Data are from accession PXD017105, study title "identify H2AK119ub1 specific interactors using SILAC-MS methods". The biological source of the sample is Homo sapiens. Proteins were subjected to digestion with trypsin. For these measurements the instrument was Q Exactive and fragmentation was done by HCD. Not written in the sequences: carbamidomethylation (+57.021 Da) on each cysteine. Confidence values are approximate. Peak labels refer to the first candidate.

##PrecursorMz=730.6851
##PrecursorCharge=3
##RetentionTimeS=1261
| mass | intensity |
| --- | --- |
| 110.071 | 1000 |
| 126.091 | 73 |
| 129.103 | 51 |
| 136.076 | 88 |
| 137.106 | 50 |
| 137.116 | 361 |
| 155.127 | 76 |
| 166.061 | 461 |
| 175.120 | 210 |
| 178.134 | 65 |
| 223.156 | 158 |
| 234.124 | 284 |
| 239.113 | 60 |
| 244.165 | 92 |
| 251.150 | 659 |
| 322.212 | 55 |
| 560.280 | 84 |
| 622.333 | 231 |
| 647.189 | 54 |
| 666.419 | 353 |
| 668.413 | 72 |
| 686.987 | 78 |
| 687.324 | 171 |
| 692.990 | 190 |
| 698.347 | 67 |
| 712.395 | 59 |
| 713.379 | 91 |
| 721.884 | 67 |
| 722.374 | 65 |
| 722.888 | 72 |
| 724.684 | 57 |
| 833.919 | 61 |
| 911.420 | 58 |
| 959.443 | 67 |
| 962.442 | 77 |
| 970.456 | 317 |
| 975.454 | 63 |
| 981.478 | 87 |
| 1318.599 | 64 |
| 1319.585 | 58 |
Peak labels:
155.127  y1+ +K(+8.01)
622.333  y5+
981.478  y8+ +PFD
970.456  y16++
692.990  y17+++ +H
251.150  b2+ +IH
137.116  y1-H2O+
911.420  y15-NH3++
223.156  a2+
724.684  precursor-H2O+++
239.113  int HT
110.071  Imm-H
136.076  Imm-Y
Likeliest peptide: IHTGDR(+10.01)PYVCPFDGCNK(+8.01)K(+8.01)
Posterior probability: 90%
Modified residues: a heavy SILAC label on R6, a heavy SILAC label on K17 and a heavy SILAC label on K18
Chemical formula: C75[13C]18H142N20[15N]8O28S2
Precursor mass error: -1.0 ppm
Matched intensity: 53%
Backbone bonds with an ion: 5 of 17
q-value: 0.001
From protein: Transcriptional repressor protein YY1 (YY1, P25490)
Protein positions: 376-393
Neutral mass: 2189.033 Da
Order not shown by the fragments: T3-C10, P11-D13, G14-K17